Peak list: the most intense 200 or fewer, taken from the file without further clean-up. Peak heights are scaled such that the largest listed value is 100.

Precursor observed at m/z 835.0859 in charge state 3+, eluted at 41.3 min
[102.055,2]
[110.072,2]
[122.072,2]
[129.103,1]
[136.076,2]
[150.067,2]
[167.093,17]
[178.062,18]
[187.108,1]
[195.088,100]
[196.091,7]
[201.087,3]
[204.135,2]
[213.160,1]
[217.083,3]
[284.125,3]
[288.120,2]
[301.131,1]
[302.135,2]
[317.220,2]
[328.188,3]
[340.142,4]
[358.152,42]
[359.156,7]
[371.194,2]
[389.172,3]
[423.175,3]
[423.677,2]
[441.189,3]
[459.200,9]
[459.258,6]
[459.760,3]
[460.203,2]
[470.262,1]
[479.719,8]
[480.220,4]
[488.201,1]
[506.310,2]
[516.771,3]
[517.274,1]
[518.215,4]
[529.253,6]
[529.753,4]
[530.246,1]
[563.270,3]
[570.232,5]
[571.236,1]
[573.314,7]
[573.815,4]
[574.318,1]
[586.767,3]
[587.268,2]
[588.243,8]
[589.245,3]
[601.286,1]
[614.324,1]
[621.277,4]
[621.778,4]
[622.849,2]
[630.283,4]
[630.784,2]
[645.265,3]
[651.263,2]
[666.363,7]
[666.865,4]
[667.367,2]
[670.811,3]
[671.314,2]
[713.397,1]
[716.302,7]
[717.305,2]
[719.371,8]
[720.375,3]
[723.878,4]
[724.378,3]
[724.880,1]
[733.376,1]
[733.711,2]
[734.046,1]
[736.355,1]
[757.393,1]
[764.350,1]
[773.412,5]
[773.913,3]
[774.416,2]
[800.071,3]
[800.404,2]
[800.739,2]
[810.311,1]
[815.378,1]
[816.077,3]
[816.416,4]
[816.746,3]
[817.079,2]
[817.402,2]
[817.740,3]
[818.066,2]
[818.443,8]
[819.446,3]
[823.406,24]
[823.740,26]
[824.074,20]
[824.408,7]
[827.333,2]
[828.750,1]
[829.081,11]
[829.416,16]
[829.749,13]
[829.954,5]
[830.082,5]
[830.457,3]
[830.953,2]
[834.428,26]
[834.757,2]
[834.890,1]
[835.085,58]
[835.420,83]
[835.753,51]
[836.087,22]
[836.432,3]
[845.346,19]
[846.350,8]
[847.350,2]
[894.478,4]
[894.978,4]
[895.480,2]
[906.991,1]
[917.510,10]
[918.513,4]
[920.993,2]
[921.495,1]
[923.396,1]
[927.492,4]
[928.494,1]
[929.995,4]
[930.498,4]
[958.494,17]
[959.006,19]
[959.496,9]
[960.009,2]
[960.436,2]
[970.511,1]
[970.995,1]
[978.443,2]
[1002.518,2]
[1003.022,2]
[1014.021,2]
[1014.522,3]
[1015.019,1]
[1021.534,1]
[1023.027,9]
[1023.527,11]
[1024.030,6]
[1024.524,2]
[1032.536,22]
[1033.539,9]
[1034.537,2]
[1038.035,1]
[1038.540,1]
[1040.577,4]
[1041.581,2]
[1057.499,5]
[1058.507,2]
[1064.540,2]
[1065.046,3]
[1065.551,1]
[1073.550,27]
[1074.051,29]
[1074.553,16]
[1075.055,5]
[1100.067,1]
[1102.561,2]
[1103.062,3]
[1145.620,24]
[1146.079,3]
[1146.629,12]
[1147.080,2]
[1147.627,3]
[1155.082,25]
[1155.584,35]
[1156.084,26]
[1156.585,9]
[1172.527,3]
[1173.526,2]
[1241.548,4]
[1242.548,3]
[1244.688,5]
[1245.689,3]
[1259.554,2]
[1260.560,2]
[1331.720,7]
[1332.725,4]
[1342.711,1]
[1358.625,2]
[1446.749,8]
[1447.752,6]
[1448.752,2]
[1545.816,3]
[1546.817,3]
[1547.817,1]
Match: GHYTEGAELVDSVLDVVRKEAES
Confidence in the match: firm, 99%
Modified residues: none | Chemical formula: C107H171N29O40 | Precursor mass error: +4.8 ppm | Explained intensity: 80% | Precursor neutral mass: 2502.236 Da | Stretches of unproven order: K19-S23
Matched peaks:
563.27  y5
719.37  y6
818.44  y7
917.51  y8
459.26  y8++
1032.54  y9
516.77  y9++
1145.62  y10
573.31  y10++
1244.69  y11
622.85  y11++
1331.72  y12
666.36  y12++
1446.75  y13
723.88  y13++
1545.82  y14
773.41  y14++
829.95  y15++
894.48  y16++
930.00  y17++
1023.03  y19++
1073.55  y20++
1155.08  y21++
816.08  y22+++
195.09  b2
358.15  b3
459.20  b4
588.24  b5
645.27  b6
716.30  b7
845.35  b8
423.18  b8++
479.72  b9++
1057.50  b10
529.25  b10++
1172.53  b11
586.77  b11++
1259.55  b12
630.28  b12++
1358.63  b13
736.36  b14++
971.00  b18++
217.08  y2-H2O
288.12  y3-H2O
920.99  y17-H2O++
1014.02  y19-H2O++
1064.54  y20-H2O++
1146.08  y21-H2O++
340.14  b3-H2O
441.19  b4-H2O
570.23  b5-H2O
827.33  b8-H2O
1241.55  b12-H2O
621.28  b12-H2O++
670.81  b13-H2O++
167.09  a2
829.08  prec-H2O+++
835.09  prec+++
187.11  internal SV
201.09  internal AE
213.16  internal LV
284.13  internal VDS-H2O
301.13  internal HY
302.14  internal VDS
328.19  internal LVD
359.16  internal TEGA
371.19  internal GAEL
102.06  imm. E
110.07  imm. H
136.08  imm. Y
196.09  b2 iso1
423.68  b8++ iso1
459.76  y8++ iso1
460.20  b4 iso1
480.22  b9++ iso1
517.27  y9++ iso1
529.75  b10++ iso1
571.24  b5-H2O iso1
573.82  y10++ iso1
574.32  y10++ iso2
587.27  b11++ iso1
589.25  b5 iso1
621.78  b12-H2O++ iso1
630.78  b12++ iso1
666.87  y12++ iso1
667.37  y12++ iso2
671.31  b13-H2O++ iso1
717.31  b7 iso1
720.38  y6 iso1
724.38  y13++ iso1
724.88  y13++ iso2
773.91  y14++ iso1
774.42  y14++ iso2
816.42  y22+++ iso1
816.75  y22+++ iso2
817.08  y22+++ iso3
819.45  y7 iso1
829.42  prec-H2O+++ iso1
829.75  prec-H2O+++ iso2
830.08  prec-H2O+++ iso3
830.46  y15++ iso1
830.95  y15++ iso2
835.42  prec+++ iso1
835.75  prec+++ iso2
836.09  prec+++ iso3
846.35  b8 iso1
847.35  b8 iso2
894.98  y16++ iso1
895.48  y16++ iso2
918.51  y8 iso1
921.50  y17-H2O++ iso1
930.50  y17++ iso1
1014.52  y19-H2O++ iso1
1015.02  y19-H2O++ iso2
1023.53  y19++ iso1
1024.03  y19++ iso2
1024.52  y19++ iso3
1033.54  y9 iso1
1034.54  y9 iso2
1058.51  b10 iso1
1065.05  y20-H2O++ iso1
1065.55  y20-H2O++ iso2
1074.05  y20++ iso1
1074.55  y20++ iso2
1075.06  y20++ iso3
1146.63  y10 iso1
1147.63  y10 iso2
1155.58  y21++ iso1
1156.08  y21++ iso2
1156.59  y21++ iso3
1173.53  b11 iso1
1242.55  b12-H2O iso1
1245.69  y11 iso1
1260.56  b12 iso1
1332.73  y12 iso1
1447.75  y13 iso1
1448.75  y13 iso2
1546.82  y14 iso1
1547.82  y14 iso2

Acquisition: Species sampled: Homo sapiens. Conditions of this sample: clinical group: histologically normal; time: fetal; material: ovary; extract: basic reversed-phase peptide fractionation; method: basic reversed-phase fractionation, LTQ Orbitrap Velos; fraction: 23. Acquired with HCD fragmentation.